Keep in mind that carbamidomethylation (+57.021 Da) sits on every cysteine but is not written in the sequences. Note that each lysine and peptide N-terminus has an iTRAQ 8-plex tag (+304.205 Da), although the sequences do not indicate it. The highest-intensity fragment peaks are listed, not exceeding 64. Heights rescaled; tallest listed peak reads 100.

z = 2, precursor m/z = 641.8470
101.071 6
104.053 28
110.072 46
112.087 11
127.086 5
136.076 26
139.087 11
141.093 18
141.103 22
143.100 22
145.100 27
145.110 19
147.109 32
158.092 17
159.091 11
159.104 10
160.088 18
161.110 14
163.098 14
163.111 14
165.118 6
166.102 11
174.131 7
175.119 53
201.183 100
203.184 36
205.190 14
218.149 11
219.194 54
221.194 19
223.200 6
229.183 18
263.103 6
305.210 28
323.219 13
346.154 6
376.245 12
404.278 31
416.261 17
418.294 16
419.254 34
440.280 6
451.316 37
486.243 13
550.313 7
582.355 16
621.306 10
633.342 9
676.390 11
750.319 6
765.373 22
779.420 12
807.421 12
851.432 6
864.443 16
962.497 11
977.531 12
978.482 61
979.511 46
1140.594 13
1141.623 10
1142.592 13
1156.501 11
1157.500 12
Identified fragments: 175.119 is y1 | 419.254 is b1 | 104.053 is imm. M | 305.210 is whole tag | 765.373 is y7 | 158.092 is y1-NH3 | 864.443 is y8 | 807.421 is b5 | 112.087 is imm. R-NH3 | 676.390 is b4 | 633.342 is prec-NH3^2 | 346.154 is y3-NH3
Matches:
#1 NVSAMIMGR: 0.98
Precursor mass error: -3.6 ppm; Cleavages seen: 5 of 8

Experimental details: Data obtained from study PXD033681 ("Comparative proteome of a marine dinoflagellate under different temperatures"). Source species: Prorocentrum donghaiense. The sample: material: cells; medium: K medium in filtered seawater (30 psu); itraq mix: 19, 22, 25 and 28 °C, two biological replicates each. The protease here was trypsin. Fragmentation: HCD; instrument: Q Exactive.